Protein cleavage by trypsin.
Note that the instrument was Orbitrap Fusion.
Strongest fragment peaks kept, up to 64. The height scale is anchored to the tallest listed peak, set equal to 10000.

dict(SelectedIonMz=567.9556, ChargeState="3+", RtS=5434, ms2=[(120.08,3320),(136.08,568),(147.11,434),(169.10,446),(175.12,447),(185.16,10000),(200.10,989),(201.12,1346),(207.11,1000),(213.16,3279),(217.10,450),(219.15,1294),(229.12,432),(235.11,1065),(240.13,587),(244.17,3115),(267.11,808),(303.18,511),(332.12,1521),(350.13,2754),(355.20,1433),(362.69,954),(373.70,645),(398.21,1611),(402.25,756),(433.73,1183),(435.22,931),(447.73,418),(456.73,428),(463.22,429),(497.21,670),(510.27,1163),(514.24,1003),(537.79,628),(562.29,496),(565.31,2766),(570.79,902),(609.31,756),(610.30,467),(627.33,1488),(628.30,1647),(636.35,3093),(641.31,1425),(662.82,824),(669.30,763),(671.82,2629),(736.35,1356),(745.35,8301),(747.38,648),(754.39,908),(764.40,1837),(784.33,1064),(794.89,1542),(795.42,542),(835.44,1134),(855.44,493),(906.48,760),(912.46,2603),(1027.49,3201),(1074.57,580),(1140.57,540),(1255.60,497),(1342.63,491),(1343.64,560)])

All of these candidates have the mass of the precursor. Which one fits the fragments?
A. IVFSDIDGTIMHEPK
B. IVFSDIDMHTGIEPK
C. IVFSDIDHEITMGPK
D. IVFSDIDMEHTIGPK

A: IVFSDIDGTIMHEPK.

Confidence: 99%
Explained peaks:
185.16,a2
745.35,y13²⁺
120.08,imm F
213.16,b2
1027.49,y9
244.17,y2
350.13,FSD internal
671.82,y12²⁺
912.46,y8
628.30,y11²⁺
794.89,y14²⁺
332.12,FSD-H2O internal
355.20,y3-H2O
641.31,y5
736.35,y13-H2O²⁺
201.12,DI-CO internal
510.27,y4
235.11,FS internal
514.24,y9²⁺
207.11,FS-CO internal
754.39,y6
570.79,y10²⁺
662.82,y12-H2O²⁺
267.11,HE internal
1343.64,y12 iso1
1140.57,y10
1255.60,y11
562.29,b5
855.44,y7
1342.63,y12
217.10,FS-H2O internal
147.11,y1
229.12,DI internal
463.22,FSDI internal
456.73,y8²⁺
447.73,y8-H2O²⁺